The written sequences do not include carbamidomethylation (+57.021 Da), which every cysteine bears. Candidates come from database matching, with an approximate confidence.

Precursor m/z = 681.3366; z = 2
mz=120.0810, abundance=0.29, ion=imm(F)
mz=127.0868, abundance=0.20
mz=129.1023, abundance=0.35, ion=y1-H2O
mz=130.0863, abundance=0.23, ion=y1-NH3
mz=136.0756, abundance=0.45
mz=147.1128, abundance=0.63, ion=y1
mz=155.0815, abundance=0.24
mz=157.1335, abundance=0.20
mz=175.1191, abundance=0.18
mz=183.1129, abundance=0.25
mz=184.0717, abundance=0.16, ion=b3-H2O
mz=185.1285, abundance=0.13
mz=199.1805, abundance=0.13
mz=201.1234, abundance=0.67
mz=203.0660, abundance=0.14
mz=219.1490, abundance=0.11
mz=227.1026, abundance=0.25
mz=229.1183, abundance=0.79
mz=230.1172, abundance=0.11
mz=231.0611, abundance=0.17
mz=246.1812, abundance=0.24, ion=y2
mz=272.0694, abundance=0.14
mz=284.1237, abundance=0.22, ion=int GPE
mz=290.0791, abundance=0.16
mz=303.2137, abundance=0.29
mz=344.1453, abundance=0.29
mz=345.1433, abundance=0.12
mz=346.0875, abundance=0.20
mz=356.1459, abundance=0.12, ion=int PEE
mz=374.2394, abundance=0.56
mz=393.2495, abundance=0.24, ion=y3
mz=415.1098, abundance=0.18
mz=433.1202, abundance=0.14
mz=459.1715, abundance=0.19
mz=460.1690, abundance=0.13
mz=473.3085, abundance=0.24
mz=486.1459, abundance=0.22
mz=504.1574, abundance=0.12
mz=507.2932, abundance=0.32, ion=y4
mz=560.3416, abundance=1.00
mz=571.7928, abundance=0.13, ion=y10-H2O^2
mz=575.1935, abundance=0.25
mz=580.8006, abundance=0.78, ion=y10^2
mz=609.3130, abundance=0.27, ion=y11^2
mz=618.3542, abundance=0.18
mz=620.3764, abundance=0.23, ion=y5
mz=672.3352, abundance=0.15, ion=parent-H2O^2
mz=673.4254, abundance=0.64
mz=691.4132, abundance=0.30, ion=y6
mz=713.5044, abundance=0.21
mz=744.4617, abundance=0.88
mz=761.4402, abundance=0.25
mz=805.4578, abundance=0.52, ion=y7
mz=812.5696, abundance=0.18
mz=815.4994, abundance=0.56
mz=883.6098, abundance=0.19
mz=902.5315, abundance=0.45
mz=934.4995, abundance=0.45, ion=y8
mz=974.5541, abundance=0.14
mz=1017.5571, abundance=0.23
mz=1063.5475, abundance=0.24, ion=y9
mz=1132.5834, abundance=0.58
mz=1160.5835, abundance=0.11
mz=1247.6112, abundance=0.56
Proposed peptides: {"GSGPEENALNFVK": "near certain"}
Molecular formula: C59H92N16O21
Monoisotopic mass: 1360.6623 Da
Mass error: -2.7 ppm
Intensity explained: 30%
Backbone bonds with an ion: 11 of 12
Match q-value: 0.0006
From protein: Uncharacterized protein (PSYICH_LOCUS9745, A0A9P0D0X7)
Organism: Psylliodes chrysocephalus
Measured neutral mass: 1360.659 Da

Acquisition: The sample analysed here came from Psylliodes chrysocephalus. The sample: material: whole body, adult females (pool of 4). Protease used: trypsin. Acquired on Q Exactive with HCD.